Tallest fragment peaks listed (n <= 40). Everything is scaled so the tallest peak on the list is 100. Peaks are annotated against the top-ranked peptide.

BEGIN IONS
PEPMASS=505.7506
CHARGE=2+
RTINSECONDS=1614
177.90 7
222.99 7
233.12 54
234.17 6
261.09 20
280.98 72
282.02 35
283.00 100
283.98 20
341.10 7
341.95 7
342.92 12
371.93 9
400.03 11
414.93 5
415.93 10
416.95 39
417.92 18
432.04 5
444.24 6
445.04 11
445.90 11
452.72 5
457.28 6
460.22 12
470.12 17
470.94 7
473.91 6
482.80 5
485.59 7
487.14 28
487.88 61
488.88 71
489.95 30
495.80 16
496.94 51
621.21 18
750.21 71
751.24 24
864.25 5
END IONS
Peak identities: 750.21 y6 | 261.09 b2 | 864.25 b7 | 233.12 a2 | 621.21 y5 or b5 | 496.94 prec-H2O^2+ | 751.24 y6 isotope
Peptide candidates:
1. FIEAC(+57.02)KDK [high]
Modifications: carbamidomethylation on C5 | Bond coverage: 2 of 7 | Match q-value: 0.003 | Precursor neutral mass: 1009.487 Da | Stretches of unproven order: F1-I2, E3-D7

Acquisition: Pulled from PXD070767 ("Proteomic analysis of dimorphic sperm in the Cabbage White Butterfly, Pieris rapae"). The sample was sourced from Pieris rapae rapae. The study characterizes the sperm proteome of the Cabbage White butterfly, comparing fertilizing eupyrene sperm with anucleate apyrene sperm. Sperm morphs were separated by panning from wild-caught adult males, pooled three males per biological replicate (six per morph), and analyzed label-free with technical replicates. The sample: health: wild-caught adult male. The protease used was trypsin. Run on Orbitrap Fusion Lumos, fragmented with CID. Expect fragment mass errors of up to 0.5 m/z.